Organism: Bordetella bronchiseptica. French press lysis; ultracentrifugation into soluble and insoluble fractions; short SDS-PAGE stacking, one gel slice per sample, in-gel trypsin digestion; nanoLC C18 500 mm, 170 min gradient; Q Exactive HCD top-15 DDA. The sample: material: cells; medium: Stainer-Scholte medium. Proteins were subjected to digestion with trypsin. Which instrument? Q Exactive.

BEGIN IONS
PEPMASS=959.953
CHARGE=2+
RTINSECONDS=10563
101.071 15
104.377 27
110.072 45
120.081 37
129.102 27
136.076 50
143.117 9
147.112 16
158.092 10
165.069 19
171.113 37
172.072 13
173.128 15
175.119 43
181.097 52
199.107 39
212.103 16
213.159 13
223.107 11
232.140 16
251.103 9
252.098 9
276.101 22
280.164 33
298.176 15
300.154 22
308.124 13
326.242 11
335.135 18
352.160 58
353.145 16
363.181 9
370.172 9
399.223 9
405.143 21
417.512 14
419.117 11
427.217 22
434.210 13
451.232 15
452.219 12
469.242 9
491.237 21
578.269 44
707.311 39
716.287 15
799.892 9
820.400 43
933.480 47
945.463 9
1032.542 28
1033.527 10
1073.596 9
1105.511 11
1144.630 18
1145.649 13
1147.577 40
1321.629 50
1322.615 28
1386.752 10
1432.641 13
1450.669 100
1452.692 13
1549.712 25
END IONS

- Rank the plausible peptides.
  GNPTVEC[+71.0371]DVLLESGAMGR [0.90]

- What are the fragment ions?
  175.119 is y1; 232.140 is y2; 363.181 is y3; 434.210 is y4; 491.237 is y5; 578.269 is y6; 707.311 is y7; 820.400 is y8; 933.480 is y9; 1032.542 is y10; 1147.577 is y11; 1321.629 is y12; 1450.669 is y13; 1549.712 is y14; 172.072 is b2; 370.172 is b4; 469.242 is b5; 158.092 is y1-17; 1432.641 is y13-18; 252.098 is b3-17; 352.160 is b4-18; 353.145 is b4-17; 451.232 is b5-18; 452.219 is b5-17; 171.113 is int. PT-28; 181.097 is int. PT-18; 199.107 is int. PT; 212.103 is int. NP; 213.159 is int. VL; 280.164 is int. PTV-18; 298.176 is int. PTV; 326.242 is int. VLL; 427.217 is int. PTVE; 716.287 is int. PTVEC[+71.0371]D

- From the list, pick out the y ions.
  y1, y2, y3, y4, y5, y6, y7, y8, y9, y10, y11, y12, y13 and y14.

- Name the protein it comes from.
  Enolase (eno, Q7WD75), residues 17 to 34.

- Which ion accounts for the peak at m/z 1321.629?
  The peak at m/z 1321.629 comes from y12, that is, the last 12 residues (CDVLLESGAMGR), charge 1+.